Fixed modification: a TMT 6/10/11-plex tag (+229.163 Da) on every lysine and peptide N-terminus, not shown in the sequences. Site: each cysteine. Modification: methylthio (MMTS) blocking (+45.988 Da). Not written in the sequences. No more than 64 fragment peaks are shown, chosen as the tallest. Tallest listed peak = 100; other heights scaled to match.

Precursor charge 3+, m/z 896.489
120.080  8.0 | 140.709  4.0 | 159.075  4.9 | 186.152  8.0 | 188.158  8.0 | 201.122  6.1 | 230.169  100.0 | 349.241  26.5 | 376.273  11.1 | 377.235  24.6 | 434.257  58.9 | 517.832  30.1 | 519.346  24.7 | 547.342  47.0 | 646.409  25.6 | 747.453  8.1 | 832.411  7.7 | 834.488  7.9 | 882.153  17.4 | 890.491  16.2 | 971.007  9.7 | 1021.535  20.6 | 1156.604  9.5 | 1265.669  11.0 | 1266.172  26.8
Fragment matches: [(376.273, "y1"), (517.832, "y5++"), (971.007, "y15++"), (1021.535, "y16++"), (377.235, "b1"), (434.257, "b2"), (547.342, "b3"), (646.409, "b4"), (747.453, "b5"), (834.488, "b6"), (1156.604, "b19++"), (349.241, "a1"), (519.346, "a3"), (890.491, "precursor-H2O+++"), (159.075, "internal SA"), (201.122, "internal VT"), (120.080, "immonium F"), (230.169, "tag ion")]
Peptide candidates:
- FGIVTSSAGTGTTEDTEAKK (prob. 90%)
PTMs: only the fixed ones; Calculated monoisotopic mass: 2686.4634 Da; Intensity explained: 84%; Bonds covered: 8 of 19; Measured neutral mass: 2686.445 Da; Order taken from the database: S7-D15, T16-K19

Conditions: Species listed for the study: Mus musculus and Rattus norvegicus. The enzyme used for digestion was trypsin. Tandem mass spectra were obtained on Q Exactive HF.